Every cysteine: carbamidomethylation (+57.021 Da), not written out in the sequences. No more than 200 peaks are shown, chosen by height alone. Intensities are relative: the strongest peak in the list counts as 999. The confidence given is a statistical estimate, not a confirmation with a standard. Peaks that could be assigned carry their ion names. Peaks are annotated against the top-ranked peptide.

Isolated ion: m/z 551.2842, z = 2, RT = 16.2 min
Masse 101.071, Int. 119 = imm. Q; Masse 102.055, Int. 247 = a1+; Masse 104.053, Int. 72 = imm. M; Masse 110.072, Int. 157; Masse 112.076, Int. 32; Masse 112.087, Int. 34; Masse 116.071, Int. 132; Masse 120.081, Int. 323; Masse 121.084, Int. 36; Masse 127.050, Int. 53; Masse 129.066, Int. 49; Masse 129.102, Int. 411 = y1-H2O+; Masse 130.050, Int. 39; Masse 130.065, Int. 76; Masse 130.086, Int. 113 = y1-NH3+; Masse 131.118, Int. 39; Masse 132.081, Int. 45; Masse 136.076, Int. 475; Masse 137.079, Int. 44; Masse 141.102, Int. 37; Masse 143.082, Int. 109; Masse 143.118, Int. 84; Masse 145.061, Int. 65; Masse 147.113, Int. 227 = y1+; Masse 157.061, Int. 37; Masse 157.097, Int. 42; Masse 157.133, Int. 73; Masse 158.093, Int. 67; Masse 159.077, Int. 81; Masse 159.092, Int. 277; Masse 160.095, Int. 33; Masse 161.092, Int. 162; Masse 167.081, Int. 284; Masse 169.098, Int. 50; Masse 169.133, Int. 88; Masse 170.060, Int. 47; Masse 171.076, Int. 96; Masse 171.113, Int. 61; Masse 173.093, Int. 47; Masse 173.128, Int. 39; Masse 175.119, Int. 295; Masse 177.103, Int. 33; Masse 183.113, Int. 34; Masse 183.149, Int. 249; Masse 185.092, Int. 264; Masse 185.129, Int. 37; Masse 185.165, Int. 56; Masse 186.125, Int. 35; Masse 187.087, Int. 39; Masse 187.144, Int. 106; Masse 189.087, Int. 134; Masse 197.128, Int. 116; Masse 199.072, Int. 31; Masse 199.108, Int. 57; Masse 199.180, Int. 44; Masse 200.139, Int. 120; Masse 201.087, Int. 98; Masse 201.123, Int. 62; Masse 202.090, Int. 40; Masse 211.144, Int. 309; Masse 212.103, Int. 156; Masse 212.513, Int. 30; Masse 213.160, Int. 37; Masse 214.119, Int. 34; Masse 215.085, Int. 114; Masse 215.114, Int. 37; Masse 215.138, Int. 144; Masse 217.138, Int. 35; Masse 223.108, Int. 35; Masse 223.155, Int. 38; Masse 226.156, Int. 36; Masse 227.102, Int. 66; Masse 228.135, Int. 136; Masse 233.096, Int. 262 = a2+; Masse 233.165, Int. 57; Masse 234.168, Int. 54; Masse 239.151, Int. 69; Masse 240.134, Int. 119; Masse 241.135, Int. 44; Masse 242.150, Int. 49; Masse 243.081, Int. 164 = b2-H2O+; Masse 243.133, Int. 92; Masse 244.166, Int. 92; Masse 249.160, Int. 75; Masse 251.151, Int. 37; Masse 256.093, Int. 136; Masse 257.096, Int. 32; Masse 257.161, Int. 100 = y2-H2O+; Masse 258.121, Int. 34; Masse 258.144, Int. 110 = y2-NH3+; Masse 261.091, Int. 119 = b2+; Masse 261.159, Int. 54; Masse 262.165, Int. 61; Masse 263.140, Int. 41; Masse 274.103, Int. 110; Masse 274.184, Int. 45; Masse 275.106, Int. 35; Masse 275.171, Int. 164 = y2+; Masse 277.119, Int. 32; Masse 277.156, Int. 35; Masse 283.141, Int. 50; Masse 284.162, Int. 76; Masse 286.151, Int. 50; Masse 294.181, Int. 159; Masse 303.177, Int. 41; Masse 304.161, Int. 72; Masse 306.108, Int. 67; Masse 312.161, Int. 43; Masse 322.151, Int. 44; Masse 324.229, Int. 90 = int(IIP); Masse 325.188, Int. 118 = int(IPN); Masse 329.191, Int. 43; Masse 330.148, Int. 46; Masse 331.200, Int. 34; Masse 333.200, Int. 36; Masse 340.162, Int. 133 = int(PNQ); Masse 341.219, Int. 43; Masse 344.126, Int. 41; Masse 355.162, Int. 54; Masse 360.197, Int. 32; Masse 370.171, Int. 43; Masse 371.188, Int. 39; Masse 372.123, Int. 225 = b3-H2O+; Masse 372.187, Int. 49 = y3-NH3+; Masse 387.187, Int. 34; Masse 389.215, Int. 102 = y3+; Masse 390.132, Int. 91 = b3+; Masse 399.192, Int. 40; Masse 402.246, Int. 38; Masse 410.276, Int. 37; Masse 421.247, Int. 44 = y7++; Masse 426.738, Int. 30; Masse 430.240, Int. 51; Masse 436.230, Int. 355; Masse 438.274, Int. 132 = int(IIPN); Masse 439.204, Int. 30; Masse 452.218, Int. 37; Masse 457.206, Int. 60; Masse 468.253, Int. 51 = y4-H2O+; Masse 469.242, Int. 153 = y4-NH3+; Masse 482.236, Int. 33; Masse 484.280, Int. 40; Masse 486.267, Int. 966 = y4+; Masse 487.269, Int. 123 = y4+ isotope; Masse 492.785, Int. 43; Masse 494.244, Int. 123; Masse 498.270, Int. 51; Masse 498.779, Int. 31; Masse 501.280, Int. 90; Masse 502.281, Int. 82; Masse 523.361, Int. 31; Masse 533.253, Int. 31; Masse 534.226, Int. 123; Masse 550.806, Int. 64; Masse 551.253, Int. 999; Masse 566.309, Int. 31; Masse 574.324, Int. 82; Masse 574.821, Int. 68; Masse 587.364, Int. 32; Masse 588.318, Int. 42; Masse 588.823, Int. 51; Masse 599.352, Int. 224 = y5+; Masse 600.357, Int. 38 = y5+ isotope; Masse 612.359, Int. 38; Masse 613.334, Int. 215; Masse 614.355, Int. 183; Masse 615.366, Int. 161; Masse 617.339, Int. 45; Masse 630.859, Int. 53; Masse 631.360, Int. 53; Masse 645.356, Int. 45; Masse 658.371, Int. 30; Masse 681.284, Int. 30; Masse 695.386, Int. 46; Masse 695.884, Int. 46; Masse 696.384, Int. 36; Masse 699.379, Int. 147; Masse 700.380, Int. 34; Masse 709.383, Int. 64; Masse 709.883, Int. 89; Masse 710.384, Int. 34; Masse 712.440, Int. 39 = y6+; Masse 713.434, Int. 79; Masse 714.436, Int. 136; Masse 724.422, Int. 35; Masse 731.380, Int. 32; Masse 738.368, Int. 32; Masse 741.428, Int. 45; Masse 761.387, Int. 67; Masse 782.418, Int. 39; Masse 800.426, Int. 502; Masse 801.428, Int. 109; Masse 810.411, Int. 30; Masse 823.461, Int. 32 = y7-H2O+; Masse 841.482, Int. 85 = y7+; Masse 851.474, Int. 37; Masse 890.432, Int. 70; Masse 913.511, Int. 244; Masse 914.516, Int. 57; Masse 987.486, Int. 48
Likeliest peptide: EMEIIPNQK (prob. 99%)
PTMs: none | Calculated monoisotopic mass: 1100.5536 Da | Error: +0.2 ppm | Explained intensity: 25% | Bonds covered: 7 of 8 | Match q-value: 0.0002 | Protein match: UTP--glucose-1-phosphate uridylyltransferase (UGP1, P32861) | Position in protein: 338-346 | Specificity: one end was not made by the enzyme | Residues the ladder does not order: E1-M2

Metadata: Organism(s): Saccharomyces cerevisiae. Recorded for this sample: material: affinity-purified protein complexes from cell lysate; medium: YPD rich medium; time: grown to OD600 1.0; extract: anti-FLAG or IgG bead affinity purification, on-bead trypsin digest. The proteins had been digested by trypsin. Spectra were recorded on Q Exactive HF using HCD fragmentation.